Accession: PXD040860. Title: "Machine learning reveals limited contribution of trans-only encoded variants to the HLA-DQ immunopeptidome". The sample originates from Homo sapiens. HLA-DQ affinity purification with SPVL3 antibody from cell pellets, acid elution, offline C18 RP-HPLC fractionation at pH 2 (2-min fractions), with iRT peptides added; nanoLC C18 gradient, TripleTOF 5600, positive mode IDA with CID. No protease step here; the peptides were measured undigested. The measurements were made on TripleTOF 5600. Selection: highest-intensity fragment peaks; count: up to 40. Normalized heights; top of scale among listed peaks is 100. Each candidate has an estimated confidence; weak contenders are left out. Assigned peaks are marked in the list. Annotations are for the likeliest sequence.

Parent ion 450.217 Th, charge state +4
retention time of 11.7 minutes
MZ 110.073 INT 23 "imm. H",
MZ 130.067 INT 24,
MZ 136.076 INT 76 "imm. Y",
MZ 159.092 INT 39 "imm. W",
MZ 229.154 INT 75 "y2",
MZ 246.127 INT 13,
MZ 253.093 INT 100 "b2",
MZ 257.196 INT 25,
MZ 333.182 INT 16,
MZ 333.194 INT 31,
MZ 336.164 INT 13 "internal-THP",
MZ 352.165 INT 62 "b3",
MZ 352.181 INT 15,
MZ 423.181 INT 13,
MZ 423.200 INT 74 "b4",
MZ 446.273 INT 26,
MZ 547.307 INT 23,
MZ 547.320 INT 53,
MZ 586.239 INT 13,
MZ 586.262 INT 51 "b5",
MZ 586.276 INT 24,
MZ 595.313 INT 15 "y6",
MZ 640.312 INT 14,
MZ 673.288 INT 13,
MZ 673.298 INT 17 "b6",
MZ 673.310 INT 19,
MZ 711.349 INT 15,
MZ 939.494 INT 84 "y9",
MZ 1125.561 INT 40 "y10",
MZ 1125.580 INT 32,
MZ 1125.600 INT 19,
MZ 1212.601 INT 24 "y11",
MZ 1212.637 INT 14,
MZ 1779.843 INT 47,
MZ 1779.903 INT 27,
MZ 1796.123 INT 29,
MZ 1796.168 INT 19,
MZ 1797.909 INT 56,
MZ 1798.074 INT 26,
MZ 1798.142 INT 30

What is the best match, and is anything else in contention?
DHVAYSWSEKAGTHPL 99%